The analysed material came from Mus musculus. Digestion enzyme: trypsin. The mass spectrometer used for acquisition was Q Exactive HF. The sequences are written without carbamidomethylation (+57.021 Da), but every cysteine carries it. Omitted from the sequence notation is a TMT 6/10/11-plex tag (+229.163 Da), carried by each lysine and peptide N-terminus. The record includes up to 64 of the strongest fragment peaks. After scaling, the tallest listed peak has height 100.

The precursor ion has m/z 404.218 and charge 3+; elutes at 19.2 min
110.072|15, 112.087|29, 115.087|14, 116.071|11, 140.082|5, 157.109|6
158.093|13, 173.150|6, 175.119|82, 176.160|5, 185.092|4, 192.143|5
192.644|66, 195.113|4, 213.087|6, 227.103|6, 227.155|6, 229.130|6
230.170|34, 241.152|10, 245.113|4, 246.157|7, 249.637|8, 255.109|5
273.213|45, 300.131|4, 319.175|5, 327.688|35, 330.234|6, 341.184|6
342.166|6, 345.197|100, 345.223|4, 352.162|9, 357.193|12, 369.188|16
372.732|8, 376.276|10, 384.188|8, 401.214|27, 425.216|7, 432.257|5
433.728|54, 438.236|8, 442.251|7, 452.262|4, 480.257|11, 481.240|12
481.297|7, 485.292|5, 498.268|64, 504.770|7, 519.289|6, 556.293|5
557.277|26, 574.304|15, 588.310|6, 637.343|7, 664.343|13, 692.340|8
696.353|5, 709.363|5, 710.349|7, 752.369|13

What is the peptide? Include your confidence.
DPDRPPER
Estimated probability: 99%
Other possibilities: none close

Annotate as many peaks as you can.
* 112.09 = imm R-NH3
* 157.11 = y1-H2O
* 158.09 = y1-NH3
* 175.12 = y1
* 185.09 = int. PD-CO
* 195.11 = int. PP
* 213.09 = int. PD
* 227.10 = int. PE
* 230.17 = whole tag
* 249.64 = y4^2
* 319.18 = y5-NH3^2
* 327.69 = y5^2
* 345.20 = b1
* 357.19 = b4^2
* 369.19 = int. PDR
* 384.19 = y3-NH3
* 401.21 = y3
* 425.22 = y7-NH3^2
* 433.73 = y7^2
* 442.25 = b2
* 480.26 = y4-H2O
* 481.24 = y4-NH3
* 498.27 = y4
* 557.28 = b3
* 637.34 = y5-NH3
* 692.34 = int. PDRPPE
* 696.35 = b4-NH3
* 752.37 = y6-NH3

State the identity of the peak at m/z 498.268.
m/z 498.268 is assigned as y4, that is, the last 4 residues (PPER), charge 1+.

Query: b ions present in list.
b1, b2, b3 and b4.

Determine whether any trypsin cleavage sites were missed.
The peptide contains none.

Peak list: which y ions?
y1, y3, y4, y5 and y7.